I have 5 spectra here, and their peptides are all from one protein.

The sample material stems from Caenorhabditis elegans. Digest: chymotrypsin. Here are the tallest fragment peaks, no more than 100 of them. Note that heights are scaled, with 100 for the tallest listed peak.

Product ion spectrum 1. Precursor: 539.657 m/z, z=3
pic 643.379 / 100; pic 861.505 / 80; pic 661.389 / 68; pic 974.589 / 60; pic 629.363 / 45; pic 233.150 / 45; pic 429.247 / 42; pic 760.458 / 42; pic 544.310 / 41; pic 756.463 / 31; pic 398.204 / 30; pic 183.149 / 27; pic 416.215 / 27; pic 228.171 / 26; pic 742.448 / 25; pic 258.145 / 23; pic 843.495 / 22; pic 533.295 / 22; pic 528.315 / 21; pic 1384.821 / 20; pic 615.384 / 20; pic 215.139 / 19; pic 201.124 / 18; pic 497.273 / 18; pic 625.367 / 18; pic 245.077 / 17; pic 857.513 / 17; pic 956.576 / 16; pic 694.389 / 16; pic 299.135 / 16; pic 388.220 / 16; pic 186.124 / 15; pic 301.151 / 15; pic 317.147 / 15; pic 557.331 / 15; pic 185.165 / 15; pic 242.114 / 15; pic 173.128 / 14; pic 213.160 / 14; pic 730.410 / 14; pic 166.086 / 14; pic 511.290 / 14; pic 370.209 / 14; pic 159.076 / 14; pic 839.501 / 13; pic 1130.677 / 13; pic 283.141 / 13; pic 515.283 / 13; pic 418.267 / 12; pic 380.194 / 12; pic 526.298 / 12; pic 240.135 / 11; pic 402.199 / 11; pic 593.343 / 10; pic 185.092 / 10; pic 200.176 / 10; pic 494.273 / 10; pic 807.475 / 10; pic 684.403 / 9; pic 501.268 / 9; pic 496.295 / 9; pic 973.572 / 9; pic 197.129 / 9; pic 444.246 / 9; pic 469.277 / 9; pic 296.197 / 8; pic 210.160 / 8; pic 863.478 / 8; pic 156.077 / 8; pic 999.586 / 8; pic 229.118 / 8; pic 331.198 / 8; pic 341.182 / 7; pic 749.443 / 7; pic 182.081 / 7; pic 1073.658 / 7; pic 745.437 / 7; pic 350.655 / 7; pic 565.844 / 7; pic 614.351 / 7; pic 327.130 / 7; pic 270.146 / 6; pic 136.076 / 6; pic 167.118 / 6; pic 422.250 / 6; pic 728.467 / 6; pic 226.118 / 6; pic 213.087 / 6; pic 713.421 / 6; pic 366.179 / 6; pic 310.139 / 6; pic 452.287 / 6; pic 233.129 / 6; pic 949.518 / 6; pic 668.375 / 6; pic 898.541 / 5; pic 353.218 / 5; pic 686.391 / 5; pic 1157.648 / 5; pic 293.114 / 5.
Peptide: KVGTTGVITVKDGKTL (0.99)
Labelled peaks:
internal-GT 159.08
internal-VI-CO 185.17
internal-GK 186.12
a2 200.18
y4-NH3++ 201.12
b2-H2O 210.16
internal-VI 213.16
y2-H2O 215.14
b2 228.17
y2 233.15
y5-H2O++ 258.15
internal-KDG 301.15
internal-GTTG 317.15
y6++ 331.20
internal-DGKT 402.20
y4 418.27
y8-H2O++ 422.25
internal-KDGK 429.25
internal-TVKD 444.25
b5-H2O 469.28
y5-H2O 515.28
b6-H2O 526.30
y5 533.30
b6 544.31
y11-NH3++ 557.33
y11++ 565.84
a7 615.38
b7-H2O 625.37
b7 643.38
y6 661.39
b14-NH3++ 684.40
y14-H2O++ 686.39
a8 728.47
y7-H2O 742.45
b8 756.46
y7 760.46
b9-H2O 839.50
y8-H2O 843.50
b9 857.51
y8 861.51
b10 956.58
y9 974.59
y10 1073.66
y11 1130.68
b14 1384.82

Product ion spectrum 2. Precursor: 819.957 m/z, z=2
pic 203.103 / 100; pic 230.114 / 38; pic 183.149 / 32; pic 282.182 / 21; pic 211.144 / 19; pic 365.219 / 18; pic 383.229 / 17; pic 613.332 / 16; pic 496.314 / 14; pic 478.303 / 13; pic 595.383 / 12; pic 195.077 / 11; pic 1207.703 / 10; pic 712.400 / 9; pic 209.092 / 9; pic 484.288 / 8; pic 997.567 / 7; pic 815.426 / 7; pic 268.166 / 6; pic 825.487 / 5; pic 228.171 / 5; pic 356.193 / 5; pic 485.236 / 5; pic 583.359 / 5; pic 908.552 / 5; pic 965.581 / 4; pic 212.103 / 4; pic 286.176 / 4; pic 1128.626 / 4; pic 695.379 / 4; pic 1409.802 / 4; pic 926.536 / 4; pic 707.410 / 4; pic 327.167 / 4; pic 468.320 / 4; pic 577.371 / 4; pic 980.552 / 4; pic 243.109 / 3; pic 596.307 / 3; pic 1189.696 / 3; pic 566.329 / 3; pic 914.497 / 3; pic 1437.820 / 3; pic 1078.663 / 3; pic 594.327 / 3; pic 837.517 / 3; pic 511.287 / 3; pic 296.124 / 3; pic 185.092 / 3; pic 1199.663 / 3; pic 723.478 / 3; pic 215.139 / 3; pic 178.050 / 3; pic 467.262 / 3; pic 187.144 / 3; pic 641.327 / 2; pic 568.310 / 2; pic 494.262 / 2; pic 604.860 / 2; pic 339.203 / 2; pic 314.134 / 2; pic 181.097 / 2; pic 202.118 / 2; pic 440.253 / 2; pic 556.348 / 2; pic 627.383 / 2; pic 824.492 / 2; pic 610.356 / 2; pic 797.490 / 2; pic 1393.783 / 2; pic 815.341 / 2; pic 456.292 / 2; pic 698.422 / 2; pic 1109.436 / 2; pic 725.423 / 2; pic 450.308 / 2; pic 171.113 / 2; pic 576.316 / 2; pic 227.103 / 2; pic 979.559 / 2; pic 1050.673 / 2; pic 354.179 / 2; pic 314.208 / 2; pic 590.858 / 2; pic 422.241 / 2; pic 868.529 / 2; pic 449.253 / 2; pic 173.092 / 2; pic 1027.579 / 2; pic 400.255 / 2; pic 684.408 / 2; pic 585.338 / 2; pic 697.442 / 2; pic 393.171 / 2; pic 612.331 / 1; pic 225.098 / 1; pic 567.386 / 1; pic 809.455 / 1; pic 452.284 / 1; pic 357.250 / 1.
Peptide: TQPIATIVKNAGLEPS (0.99)
Labelled peaks:
y2-H2O 185.09
a2 202.12
y2 203.10
b2-H2O 212.10
b2 230.11
internal-NAG 243.11
internal-IAT-H2O 268.17
internal-PIA 282.18
internal-IAT 286.18
y3-H2O 314.13
internal-TIV 314.21
b3 327.17
internal-QPI 339.20
internal-NAGL 356.19
internal-PIAT 383.23
b4-H2O 422.24
b4 440.25
b5-NH3 494.26
internal-PIATI 496.31
b5 511.29
b6-H2O 594.33
internal-PIATIV 595.38
b6 612.33
b7-H2O 707.41
b7 725.42
y8 815.43
b8 824.49
y9 914.50
y10 1027.58
y11 1128.63
y12 1199.66
y14 1409.80

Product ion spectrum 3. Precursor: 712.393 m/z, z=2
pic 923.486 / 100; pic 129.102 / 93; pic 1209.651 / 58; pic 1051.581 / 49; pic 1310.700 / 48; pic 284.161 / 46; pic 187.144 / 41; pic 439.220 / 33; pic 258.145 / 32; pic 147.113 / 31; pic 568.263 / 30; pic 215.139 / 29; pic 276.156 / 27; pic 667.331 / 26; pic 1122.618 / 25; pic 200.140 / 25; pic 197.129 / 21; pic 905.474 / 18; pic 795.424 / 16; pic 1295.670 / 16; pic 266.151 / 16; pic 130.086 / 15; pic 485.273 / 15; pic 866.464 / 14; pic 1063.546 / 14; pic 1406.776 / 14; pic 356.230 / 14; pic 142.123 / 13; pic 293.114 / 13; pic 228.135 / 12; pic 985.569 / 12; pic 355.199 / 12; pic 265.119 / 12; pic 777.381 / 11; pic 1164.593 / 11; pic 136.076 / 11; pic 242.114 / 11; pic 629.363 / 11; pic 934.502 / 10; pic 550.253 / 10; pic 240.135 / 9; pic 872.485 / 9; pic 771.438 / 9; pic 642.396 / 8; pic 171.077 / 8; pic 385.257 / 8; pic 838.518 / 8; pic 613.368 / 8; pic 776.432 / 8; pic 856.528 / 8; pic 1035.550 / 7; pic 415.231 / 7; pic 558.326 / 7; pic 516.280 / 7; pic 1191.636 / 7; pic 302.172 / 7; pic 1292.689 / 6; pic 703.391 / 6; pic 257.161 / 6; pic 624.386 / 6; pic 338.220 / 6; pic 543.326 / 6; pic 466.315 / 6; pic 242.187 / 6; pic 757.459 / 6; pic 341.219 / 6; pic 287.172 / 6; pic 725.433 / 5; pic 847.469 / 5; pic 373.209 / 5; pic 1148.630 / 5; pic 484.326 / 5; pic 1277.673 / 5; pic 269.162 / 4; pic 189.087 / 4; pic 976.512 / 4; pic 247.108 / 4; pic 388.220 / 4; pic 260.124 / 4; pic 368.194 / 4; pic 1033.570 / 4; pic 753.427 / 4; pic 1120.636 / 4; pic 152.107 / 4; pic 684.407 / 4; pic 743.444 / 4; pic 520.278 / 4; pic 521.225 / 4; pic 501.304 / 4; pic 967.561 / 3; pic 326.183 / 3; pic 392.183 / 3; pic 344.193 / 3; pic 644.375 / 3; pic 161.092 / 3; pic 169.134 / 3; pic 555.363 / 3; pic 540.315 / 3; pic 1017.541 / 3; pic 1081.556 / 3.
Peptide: ITSAKGAKVEYEK (0.99)
Labelled peaks:
y1-H2O 129.10
y1-NH3 130.09
Y immonium 136.08
y1 147.11
internal-TS-CO 161.09
internal-TS-H2O 171.08
a2 187.14
internal-TS 189.09
b2-H2O 197.13
internal-AK 200.14
b2 215.14
internal-TSA-H2O 242.11
internal-AKG 257.16
y2-H2O 258.15
internal-TSA 260.12
internal-EY-CO 265.12
internal-SAK-H2O 269.16
y2 276.16
b3-H2O 284.16
internal-SAK 287.17
internal-EY 293.11
b3 302.17
internal-SAKG 344.19
b4-H2O 355.20
internal-GAKV 356.23
b4 373.21
internal-KGAK 385.26
internal-TSAK 388.22
internal-VEY 392.18
y3 439.22
b5 501.30
internal-KVEY 520.28
internal-VEYE 521.23
b6-H2O 540.32
y4-H2O 550.25
b6 558.33
y4 568.26
b7 629.36
y5 667.33
precursor-H2O++ 703.39
b8 757.46
y6 795.42
b9-H2O 838.52
b9 856.53
y7 866.46
y8-H2O 905.47
y8 923.49
b10-H2O 967.56
b10 985.57
y9-H2O 1033.57
y9 1051.58
a11 1120.64
y10 1122.62
b11 1148.63
y11-H2O 1191.64
y11 1209.65
b12 1277.67
y12-H2O 1292.69
y12 1310.70

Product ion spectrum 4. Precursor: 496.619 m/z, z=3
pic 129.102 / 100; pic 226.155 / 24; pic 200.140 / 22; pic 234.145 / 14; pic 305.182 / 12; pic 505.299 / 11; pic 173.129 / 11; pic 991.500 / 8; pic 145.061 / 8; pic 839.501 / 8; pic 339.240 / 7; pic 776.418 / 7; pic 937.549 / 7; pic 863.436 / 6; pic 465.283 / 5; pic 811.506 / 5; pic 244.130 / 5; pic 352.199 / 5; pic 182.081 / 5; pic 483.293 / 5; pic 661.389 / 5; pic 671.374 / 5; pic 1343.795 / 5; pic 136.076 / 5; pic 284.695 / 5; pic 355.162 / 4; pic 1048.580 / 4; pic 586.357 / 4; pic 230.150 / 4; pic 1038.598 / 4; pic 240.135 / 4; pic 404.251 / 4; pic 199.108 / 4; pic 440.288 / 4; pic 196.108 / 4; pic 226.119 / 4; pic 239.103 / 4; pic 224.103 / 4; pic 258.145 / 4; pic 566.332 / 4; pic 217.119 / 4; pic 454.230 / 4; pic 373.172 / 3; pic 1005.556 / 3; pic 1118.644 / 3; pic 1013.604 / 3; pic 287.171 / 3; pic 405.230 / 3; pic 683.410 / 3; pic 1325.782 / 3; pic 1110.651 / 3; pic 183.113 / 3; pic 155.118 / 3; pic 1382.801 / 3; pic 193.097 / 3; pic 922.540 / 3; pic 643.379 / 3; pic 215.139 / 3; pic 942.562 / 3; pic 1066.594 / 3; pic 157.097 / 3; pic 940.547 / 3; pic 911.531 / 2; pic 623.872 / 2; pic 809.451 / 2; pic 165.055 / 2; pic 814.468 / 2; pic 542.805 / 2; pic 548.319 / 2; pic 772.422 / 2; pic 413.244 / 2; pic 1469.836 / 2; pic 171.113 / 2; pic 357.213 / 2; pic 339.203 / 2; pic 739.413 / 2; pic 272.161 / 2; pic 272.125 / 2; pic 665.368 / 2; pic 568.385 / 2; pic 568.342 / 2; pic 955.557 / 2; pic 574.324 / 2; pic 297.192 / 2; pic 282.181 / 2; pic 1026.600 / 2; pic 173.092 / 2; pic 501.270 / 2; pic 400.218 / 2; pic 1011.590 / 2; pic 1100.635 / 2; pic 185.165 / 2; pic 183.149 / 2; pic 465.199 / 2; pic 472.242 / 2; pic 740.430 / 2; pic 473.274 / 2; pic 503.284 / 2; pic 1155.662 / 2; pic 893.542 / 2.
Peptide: GSPKITKDGVTVAKS (0.99)
Labelled peaks:
b2 145.06
y2-NH3 217.12
b3-H2O 224.10
y2 234.15
internal-GVT-H2O 240.14
internal-GVT 258.15
internal-DGV 272.13
internal-TVA 272.16
y3-H2O 287.17
y3 305.18
internal-PKI 339.24
b4-H2O 352.20
internal-GVTV 357.21
internal-DGVT 373.17
internal-KDGV 400.22
y4 404.25
b8-H2O++ 405.23
internal-PKIT 440.29
b5-H2O 465.28
b5 483.29
y10++ 503.28
y5 505.30
b11++ 542.81
b6-H2O 566.33
internal-PKITK 568.39
y6-H2O 586.36
y12++ 623.87
y7-H2O 643.38
y7 661.39
internal-PKITKD 683.41
y8 776.42
b8-H2O 809.45
y10 1005.56
b11-H2O 1066.59
y11-H2O 1100.64
y11 1118.64
y13-H2O 1325.78
y13 1343.80
b14 1382.80

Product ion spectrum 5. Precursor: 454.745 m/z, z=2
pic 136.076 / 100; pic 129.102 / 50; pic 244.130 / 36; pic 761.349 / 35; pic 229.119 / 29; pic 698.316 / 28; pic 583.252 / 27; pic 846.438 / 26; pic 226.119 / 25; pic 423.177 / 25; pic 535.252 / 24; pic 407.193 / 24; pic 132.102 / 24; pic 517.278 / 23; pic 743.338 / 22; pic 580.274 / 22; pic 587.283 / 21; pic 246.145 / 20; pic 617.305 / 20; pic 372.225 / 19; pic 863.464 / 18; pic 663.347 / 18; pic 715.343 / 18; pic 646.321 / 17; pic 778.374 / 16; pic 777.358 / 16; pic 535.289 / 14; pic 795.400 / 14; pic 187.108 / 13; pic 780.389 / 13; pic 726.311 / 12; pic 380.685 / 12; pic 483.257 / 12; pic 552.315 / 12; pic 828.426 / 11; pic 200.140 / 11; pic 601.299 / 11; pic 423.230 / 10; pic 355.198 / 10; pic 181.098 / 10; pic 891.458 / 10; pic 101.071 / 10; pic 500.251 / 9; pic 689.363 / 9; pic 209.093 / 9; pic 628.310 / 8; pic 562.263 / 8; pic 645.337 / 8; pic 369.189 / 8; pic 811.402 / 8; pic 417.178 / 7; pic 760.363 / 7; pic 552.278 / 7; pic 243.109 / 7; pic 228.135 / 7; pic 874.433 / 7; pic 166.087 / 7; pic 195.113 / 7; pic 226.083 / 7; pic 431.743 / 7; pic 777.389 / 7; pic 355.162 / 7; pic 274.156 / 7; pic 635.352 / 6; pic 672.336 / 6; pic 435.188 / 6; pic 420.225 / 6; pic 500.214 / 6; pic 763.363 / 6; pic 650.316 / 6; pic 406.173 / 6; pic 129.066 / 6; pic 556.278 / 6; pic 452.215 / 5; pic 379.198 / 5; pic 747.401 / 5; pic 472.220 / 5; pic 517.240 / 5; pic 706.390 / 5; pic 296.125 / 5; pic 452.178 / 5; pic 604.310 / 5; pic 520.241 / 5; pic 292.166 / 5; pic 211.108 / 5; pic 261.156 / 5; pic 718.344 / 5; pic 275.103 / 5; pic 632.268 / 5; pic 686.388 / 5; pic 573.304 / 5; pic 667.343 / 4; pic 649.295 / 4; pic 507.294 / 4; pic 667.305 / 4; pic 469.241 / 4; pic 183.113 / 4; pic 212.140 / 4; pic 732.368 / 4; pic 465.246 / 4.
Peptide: KDKYQNL (0.99)
Labelled peaks:
Q immonium 101.07
y1 132.10
Y immonium 136.08
b2-H2O 226.12
y2-H2O 228.14
y2-NH3 229.12
b2 244.13
y2 246.15
b3-NH3 355.20
b3 372.23
b6-NH3++ 380.69
internal-YQN 406.17
internal-DKY 407.19
internal-KYQ 420.23
a4 507.29
b4-H2O 517.28
y4-NH3 520.24
internal-DKYQ 535.25
b4 535.29
a5 635.35
b5-H2O 645.34
b5-NH3 646.32
b5 663.35
b6-NH3 760.36
y6-NH3 763.36
b6 777.39
y6 780.39

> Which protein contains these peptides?
Chaperonin homolog Hsp-60, mitochondrial (hsp-60, P50140).

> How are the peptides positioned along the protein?
GSPKITKDGVTVAKS (60-74), KDKYQNL (78-84), KVGTTGVITVKDGKTL (183-198), ITSAKGAKVEYEK (220-232), TQPIATIVKNAGLEPS (464-479).

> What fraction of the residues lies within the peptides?
Together they cover 67 out of 568 residues (12%).